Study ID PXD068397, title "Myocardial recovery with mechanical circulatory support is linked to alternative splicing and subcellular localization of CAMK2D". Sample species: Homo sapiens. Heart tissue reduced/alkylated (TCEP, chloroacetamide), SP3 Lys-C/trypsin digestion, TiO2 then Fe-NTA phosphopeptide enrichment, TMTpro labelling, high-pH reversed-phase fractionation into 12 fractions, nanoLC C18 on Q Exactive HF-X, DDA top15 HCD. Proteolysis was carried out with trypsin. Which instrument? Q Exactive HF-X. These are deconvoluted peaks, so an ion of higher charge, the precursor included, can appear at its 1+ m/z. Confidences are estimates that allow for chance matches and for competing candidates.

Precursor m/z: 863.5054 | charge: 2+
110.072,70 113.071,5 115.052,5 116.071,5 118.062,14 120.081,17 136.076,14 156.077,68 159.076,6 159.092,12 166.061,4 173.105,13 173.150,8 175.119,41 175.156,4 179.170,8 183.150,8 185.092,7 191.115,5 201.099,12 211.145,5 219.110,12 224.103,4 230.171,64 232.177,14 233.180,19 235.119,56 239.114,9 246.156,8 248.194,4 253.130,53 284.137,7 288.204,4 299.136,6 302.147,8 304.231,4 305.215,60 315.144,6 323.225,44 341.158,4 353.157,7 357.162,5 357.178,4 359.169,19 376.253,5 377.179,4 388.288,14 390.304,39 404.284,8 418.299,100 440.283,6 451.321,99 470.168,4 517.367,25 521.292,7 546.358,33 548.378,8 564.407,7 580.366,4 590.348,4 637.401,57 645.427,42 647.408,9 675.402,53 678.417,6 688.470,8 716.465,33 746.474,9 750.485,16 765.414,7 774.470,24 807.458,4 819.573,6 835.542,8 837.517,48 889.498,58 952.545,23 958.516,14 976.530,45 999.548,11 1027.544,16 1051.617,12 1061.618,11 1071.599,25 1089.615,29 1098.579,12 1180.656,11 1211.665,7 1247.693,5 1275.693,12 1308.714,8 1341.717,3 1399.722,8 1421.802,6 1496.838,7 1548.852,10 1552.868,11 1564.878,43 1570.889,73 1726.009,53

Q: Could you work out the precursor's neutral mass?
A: 1724.996 Da, obtained as 2 × (m/z − 1.00728).

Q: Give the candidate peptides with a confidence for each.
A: [TMTpro]-LQEVDSLWK[TMTpro] (secure)

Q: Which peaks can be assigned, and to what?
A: {"y1": 451.321, "y2": 637.401, "y3": 750.485, "y4": 837.517, "y5": 952.545, "y6": 1051.617, "y7": 1180.656, "y8": 1308.714, "b1": 418.299, "b2": 546.358, "b3": 675.402, "b4": 774.470, "b5": 889.498, "b6": 976.530, "b7": 1089.615, "b8": 1275.693, "b6-H2O": 958.516, "b7-H2O": 1071.599, "a1": 390.304, "a3": 647.408, "a4": 746.474, "a7": 1061.618, "a8": 1247.693, "p": 1726.009, "internal QEV": 357.178, "immonium W": 159.092, "intact tag": 305.215}

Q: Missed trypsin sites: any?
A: Zero.

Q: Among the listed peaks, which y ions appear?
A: y1, y2, y3, y4, y5, y6, y7 and y8.

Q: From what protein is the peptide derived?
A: Nucleolar protein 58 (NOP58, Q9Y2X3), residues 22 to 30.

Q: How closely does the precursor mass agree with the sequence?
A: The calculated m/z comes out at 863.5052, for an error of +0.2 ppm.